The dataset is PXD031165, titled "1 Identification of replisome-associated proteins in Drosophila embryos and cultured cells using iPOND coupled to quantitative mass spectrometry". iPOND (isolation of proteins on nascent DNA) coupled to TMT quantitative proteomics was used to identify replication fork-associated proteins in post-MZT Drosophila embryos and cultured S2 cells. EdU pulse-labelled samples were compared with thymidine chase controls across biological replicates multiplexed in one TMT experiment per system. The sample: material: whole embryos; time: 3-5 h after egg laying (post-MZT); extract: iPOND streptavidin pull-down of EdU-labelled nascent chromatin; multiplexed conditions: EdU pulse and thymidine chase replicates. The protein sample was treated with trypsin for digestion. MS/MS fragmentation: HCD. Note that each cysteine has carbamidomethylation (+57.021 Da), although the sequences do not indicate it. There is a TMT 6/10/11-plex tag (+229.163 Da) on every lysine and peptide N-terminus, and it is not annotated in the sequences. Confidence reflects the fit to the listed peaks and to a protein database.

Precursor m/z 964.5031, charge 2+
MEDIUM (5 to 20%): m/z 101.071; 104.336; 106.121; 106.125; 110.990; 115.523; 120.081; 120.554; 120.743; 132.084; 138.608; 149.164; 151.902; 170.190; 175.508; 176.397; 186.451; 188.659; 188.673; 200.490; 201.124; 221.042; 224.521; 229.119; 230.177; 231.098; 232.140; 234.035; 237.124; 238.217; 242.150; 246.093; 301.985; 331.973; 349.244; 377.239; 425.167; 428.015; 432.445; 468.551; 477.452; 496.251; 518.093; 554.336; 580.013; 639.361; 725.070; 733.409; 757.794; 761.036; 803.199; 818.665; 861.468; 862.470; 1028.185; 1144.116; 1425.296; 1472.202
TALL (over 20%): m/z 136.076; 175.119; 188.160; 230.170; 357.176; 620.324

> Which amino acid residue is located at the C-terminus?
R, that is, arginine.

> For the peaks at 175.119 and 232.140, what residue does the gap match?
Observed 57.021, residue mass 57.021, matched to glycine (G).

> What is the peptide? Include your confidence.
{"FQDIQIVETETYGR": "99%"}

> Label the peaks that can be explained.
ion	m/z
imm Q	101.071
imm F	120.081
imm Y	136.076
y1	175.119
intact tag	230.170
y2	232.140
a1	349.244
QDI internal	357.176
b1	377.239
y4	496.251
b3	620.324
b4	733.409
b5	861.468

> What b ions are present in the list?
b1, b3, b4 and b5.